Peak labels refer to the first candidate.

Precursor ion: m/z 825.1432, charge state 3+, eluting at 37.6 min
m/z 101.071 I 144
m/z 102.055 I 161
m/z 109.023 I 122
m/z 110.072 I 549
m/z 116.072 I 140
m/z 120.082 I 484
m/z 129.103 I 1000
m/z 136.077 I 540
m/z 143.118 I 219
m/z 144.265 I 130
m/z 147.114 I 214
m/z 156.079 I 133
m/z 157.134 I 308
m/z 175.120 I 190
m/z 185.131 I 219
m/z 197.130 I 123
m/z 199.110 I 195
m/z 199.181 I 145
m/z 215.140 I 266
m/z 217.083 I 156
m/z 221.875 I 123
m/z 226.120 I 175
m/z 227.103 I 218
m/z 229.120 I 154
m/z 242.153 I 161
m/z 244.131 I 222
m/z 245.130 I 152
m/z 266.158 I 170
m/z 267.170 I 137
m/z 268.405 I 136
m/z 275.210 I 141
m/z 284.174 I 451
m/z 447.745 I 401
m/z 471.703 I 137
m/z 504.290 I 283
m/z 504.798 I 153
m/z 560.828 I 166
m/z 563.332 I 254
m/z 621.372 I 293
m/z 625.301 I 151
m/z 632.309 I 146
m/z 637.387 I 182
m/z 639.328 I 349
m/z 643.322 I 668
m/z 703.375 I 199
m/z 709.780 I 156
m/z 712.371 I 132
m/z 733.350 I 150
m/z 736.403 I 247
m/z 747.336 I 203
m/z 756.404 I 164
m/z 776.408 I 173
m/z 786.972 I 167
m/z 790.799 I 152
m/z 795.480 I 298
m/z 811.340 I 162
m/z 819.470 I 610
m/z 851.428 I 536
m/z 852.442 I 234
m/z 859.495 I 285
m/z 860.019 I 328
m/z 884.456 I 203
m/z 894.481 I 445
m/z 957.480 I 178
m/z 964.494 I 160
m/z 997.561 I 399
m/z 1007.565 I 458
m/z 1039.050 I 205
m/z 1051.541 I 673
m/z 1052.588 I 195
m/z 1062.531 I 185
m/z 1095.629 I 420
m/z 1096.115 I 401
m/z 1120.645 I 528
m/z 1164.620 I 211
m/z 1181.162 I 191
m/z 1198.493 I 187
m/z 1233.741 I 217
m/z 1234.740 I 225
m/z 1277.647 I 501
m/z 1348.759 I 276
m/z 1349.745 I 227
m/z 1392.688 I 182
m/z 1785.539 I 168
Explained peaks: imm(Q) 101.071, imm(E) 102.055, imm(H) 110.072, imm(F) 120.082, y1-H2O 129.103, y1 147.114, y2 284.174, b8²⁺ 447.745, b9²⁺ 504.290, b10²⁺ 560.828, y9²⁺ 563.332, y5-H2O 625.301, b6 637.387, y5 643.322, y6 756.404, b14-NH3²⁺ 786.972, b14²⁺ 795.480, p-NH3³⁺ 819.470, b15²⁺ 859.495, y7 884.456, b8 894.481, y8 997.561, b9 1007.565, b19²⁺ 1095.629, b10 1120.645, b11 1233.741, b11 M+1 1234.740, b12 1348.759
Peptide: RGPQVVQELLIDKLQLPFDHK
Confidence in the match: 0.99
Modifications: none
Molecular formula: C113H185N31O31
Calculated mass: 2472.3853 Da
Explained intensity: 45%
Source protein: L-aspartate oxidase (nadB, A0A4P6HL14)
Observed mass: 2472.408 Da

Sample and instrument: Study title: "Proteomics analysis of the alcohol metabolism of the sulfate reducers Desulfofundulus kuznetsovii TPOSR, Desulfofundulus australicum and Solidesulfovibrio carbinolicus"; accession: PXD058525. Experimental condition: material: cells; genotype: wild type; treatment: electron donor: methanol; dose: 20 mM; medium: sulfate basal medium with cobalt and vitamin B12; time: mid-exponential phase. Digestion of the proteins employed trypsin. Peptides were fragmented with HCD and the spectra were recorded on Orbitrap Exploris 480.